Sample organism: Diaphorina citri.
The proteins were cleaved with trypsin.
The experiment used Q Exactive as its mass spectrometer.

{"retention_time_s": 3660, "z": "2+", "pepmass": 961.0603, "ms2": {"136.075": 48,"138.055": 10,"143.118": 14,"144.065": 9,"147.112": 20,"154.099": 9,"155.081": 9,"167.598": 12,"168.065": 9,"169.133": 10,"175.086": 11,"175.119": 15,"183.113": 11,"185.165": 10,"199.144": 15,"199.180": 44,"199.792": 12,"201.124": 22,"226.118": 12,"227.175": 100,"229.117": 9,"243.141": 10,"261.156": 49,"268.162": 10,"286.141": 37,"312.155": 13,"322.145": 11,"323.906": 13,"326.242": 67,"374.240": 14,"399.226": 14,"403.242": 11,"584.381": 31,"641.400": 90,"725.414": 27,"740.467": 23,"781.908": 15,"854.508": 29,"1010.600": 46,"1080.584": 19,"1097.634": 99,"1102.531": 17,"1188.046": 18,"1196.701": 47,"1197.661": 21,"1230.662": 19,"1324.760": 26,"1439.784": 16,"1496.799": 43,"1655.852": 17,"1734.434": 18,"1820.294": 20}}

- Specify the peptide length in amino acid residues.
  Residue count: 20.

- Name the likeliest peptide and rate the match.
  LLVVGDGAVSGVNVGPLINK
Confidence: 0.99

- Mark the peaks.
  147.11: y1, 155.08: int. GP, 199.14: int. VV, 199.18: a2, 227.18: b2, 261.16: y2, 326.24: b3, 374.24: y3, 584.38: y5, 641.40: y6, 725.41: b8, 740.47: y7, 854.51: y8, 1010.60: y10, 1097.63: y11, 1196.70: y12, 1324.76: y14, 1439.78: y15, 1496.80: y16

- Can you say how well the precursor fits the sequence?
  Theoretical m/z = 961.0595, thus error = +0.9 ppm.

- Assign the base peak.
  What appears at m/z 227.175 is b2, namely the first 2 residues (LL), charge 1+.

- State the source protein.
  Succinate-semialdehyde dehydrogenase, mitochondrial-like (LOC103512391, A0A1S3D7U9), residues 61 to 80.

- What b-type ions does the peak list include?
  b2, b3 and b8.